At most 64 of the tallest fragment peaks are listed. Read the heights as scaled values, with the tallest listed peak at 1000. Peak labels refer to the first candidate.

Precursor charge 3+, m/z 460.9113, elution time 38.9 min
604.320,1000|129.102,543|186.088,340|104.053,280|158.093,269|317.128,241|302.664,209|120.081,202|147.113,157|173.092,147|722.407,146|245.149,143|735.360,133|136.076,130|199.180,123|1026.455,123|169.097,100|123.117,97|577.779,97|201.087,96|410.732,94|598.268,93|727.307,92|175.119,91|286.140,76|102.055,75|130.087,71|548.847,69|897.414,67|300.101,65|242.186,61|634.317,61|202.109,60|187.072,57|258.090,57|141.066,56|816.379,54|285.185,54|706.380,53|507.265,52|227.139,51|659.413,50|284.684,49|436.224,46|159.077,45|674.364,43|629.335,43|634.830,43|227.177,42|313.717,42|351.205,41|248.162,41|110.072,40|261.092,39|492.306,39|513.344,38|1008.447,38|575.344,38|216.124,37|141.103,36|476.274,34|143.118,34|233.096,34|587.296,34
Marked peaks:
102.055,immonium E
120.081,immonium F
129.102,y1-H2O+
130.087,y1-NH3+
147.113,y1+
199.180,a2+
227.177,b2+
351.205,y3+
577.779,y10++
598.268,y5+
634.317,y11++
727.307,y6+
897.414,y8+
1008.447,y9-H2O+
1026.455,y9+
Interpretation: ILKEGIESC[+57.0215]GFK
Match confidence: 99%
Close rivals: none
Modified residues: carbamidomethylation on C9
Elemental formula: C61H101N15O19S
Monoisotopic mass: 1379.7119 Da
Precursor mass error: +0.1 ppm
Explained intensity: 26%
Bonds covered: 8 of 11
Protein match: LL-diaminopimelate aminotransferase diaminopimelate aminotransferase (DAPAT, D7FJC6)
Protein's organism: Ectocarpus siliculosus
Neutral mass: 1379.712 Da
Likely interfering peptide: NAMPAFGGR (2+), giving y1+ 175.119, b2+ 186.088, b3+ 317.128, y5+ 507.265, y6+ 604.320, y7+ 735.360

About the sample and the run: The sample comes from Ectocarpus siliculosus. The sample: strain: Ec32; material: histones from isolated nuclei; extract: acid-extracted histones, SDS-PAGE gel band, protease digest. The digest was prepared with trypsin. MS2 spectra: HCD, acquired on Q Exactive HF-X.